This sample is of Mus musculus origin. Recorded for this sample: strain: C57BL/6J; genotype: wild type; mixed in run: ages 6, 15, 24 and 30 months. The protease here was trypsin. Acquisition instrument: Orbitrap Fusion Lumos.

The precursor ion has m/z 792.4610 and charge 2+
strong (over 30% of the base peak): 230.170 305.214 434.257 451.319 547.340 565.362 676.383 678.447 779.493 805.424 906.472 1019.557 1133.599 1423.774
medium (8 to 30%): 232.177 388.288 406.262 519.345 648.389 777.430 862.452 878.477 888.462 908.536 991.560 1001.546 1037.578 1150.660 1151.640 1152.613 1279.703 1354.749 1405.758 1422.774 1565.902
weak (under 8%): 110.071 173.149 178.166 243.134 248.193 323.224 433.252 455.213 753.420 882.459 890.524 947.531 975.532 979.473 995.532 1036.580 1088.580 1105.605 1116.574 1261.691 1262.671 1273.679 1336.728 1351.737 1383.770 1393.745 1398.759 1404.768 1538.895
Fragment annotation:
ion	m/z
y(1) +K(+304.21)	451.32
y(2) +N	565.36
y(3) +L	678.45
y(4) +T	779.49
y(5) +E	908.54
y(6) +E	1037.58
y(7) +L	1150.66
b(1) +(+304.21)-E	434.26
b(2) +L	547.34
b(3) +E	676.38
b(4) +E	805.42
b(5) +T	906.47
b(6) +L	1019.56
b(7) +N	1133.60
y(5)-H2O	890.52
b(5)-H2O	888.46
b(6)-H2O	1001.55
b(7)-NH3	1116.57
a(1)	406.26
a(2)	519.35
a(3)	648.39
a(4)	777.43
a(5)	878.48
a(6)	991.56
a(7)	1105.61
int(LE)	243.13
intact tag	305.21
Rank 1: (+304.21)-ELEETLNK(+304.21), probability 99%
Formula: C57[13C]14H120N12[15N]4O23; Matched intensity: 70%